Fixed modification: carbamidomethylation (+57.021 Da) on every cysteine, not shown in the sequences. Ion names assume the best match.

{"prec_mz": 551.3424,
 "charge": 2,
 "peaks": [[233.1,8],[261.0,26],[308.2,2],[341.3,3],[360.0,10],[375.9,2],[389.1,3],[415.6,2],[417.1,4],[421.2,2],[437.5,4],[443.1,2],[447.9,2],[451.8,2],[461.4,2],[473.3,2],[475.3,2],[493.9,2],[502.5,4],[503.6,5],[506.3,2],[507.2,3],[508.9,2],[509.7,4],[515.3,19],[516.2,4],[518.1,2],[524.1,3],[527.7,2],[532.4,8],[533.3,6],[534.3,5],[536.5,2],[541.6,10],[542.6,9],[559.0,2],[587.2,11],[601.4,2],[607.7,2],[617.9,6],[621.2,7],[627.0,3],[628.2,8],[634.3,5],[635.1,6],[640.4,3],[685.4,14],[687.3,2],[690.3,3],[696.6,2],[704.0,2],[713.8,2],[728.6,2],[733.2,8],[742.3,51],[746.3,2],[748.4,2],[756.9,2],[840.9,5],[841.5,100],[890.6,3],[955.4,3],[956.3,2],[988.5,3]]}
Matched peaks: y5+ (515.3), y6+ (628.2), y7+ (685.4), y8+ (742.3), y9+ (841.5), y10+ (988.5), b2+ (261.0), b3+ (360.0), b4+ (417.1), b6+ (587.2), b10+ (955.4), a2+ (233.1), a4+ (389.1), y5+ isotope (516.2), b10+ isotope (956.3)
Candidate sequences:
#1 IFVGGLPSALK, probability 0.99
Modified residues: none
Formula: C53H88N12O13
Calculated mass: 1100.6594 Da
Bond coverage: 7 of 10
Measured neutral mass: 1100.670 Da

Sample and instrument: Organism of origin: Oryza sativa. Sample details: material: undifferentiated cultured cells; extract: tryptic digest; fraction: IEF fraction 5. The sample was digested using trypsin. Recorded on LTQ Orbitrap. Fragment m/z values are accurate only to about 0.5.